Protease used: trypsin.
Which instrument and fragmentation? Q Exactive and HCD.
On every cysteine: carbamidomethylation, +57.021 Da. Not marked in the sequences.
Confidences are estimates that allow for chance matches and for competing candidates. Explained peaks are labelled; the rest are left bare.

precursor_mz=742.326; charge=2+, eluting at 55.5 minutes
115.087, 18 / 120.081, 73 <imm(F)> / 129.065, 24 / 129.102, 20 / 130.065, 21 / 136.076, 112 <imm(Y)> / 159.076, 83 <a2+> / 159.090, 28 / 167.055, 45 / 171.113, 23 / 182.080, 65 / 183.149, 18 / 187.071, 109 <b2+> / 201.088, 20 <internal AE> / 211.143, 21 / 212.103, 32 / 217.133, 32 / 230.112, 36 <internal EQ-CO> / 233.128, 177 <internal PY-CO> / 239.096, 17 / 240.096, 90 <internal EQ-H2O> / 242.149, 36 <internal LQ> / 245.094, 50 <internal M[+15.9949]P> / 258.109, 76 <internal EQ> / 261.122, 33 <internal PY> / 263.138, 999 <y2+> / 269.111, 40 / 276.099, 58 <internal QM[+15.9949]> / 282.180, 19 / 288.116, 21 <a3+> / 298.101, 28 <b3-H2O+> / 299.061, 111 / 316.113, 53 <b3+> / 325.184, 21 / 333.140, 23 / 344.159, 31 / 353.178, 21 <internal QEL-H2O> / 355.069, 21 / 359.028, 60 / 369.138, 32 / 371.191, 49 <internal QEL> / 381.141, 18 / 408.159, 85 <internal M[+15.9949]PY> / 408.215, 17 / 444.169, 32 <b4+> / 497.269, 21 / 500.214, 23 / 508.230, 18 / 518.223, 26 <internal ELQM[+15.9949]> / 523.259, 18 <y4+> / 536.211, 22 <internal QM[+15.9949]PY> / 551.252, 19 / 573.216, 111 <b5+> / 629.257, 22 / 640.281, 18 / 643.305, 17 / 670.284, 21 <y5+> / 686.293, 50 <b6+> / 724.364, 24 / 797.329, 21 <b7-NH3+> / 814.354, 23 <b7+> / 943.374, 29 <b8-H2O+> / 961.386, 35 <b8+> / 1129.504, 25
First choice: DAEQELQM[+15.9949]PYPF, probability 99%
Modified residues: oxidation on M8
Molecular formula: C66H94N14O23S
Monoisotopic mass: 1482.6337 Da
Matched intensity: 73%
Cleavage: one end was not made by the enzyme
Order taken from the database: D1-A2, P9-Y10, P11-F12